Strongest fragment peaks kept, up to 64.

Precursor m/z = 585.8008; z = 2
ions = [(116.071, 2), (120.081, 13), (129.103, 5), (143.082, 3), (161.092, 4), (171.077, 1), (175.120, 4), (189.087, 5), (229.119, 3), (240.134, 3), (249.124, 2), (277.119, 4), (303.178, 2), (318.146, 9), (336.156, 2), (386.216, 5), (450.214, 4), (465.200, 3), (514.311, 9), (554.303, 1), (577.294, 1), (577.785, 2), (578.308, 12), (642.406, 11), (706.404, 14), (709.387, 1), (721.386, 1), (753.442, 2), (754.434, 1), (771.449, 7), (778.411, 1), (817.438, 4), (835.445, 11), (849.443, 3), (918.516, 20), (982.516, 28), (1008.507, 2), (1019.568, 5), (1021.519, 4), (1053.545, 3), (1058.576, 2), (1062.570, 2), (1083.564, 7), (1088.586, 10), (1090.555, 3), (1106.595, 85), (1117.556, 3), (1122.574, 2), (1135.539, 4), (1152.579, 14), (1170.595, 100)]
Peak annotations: 175.120 (y1); 303.178 (y2); 450.214 (y3); 578.308 (y4); 706.404 (y5); 835.445 (y6); 982.516 (y7); 1083.564 (y8); 189.087 (b2); 336.156 (b3); 465.200 (b4); 721.386 (b6); 386.216 (y3-CH4SO); 514.311 (y4-CH4SO); 642.406 (y5-CH4SO); 771.449 (y6-CH4SO); 817.438 (y6-H2O); 918.516 (y7-CH4SO); 1019.568 (y8-CH4SO); 171.077 (b2-H2O); 318.146 (b3-H2O); 161.092 (a2); 577.294 (p-NH3²⁺); 1170.595 (p); 120.081 (imm. F)
Peptide matches:
#1 STFEKKM[+15.9949]QR (prob. 99%)
Modified residues: oxidation on M7; Theoretical neutral mass: 1169.5863 Da; Error: +0.6 ppm; Intensity explained: 63%; Bonds covered: 8 of 8; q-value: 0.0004; Source protein: Vacuolar protein sorting-associated protein 37A (VPS37A, Q8NEZ2); Position in protein: 309-317

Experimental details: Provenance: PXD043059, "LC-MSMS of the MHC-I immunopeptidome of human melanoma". organism=Homo sapiens. Conditions of this sample: extract: MHC class I immunoprecipitated peptides. The peptides were measured without protease digestion. Acquired on orbitrap.